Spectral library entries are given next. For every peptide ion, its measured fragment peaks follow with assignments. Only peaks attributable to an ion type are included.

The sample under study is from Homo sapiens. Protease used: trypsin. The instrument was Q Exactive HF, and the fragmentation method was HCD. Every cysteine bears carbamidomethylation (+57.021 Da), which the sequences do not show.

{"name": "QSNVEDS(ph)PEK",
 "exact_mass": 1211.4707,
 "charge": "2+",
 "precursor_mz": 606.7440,
 "mz_values": [129.103, 130.087, 147.113, 188.104, 198.088, 199.072, 216.099, 227.103, 276.157, 312.131, 313.115, 330.142, 355.199, 373.210, 411.200, 412.184, 442.231, 540.211, 540.241, 541.229, 557.259, 597.740, 655.236, 655.270, 686.302, 766.268, 784.279, 785.369, 883.348, 899.414, 980.362, 986.444, 997.390, 1048.365, 1084.424],
 "intensity_values": [281, 112, 308, 174, 198, 207, 301, 62, 109, 76, 787, 79, 65, 473, 126, 287, 222, 176, 136, 58, 523, 999, 362, 126, 545, 697, 660, 170, 251, 245, 83, 133, 363, 45, 206],
 "ann": ["y1-H2O", "y1-NH3", "y1", "a2", "b2-H2O", "b2-NH3", "b2", "internal PE", "y2", "b3-H2O", "b3-NH3", "b3", "y3-H2O", "y3", "b4-H2O", "b4-NH3", "y4-H3PO4", "y4", "b5-H2O", "b5-NH3", "y5-H3PO4", "parent-H2O++", "y5", "b6-H2O", "y6-H3PO4", "y6-H2O", "y6", "y7-H3PO4", "y7", "y8-H3PO4", "y8-NH3", "y9-H3PO4", "y8", "b9-H2O", "y9"]}
How sure: 0.99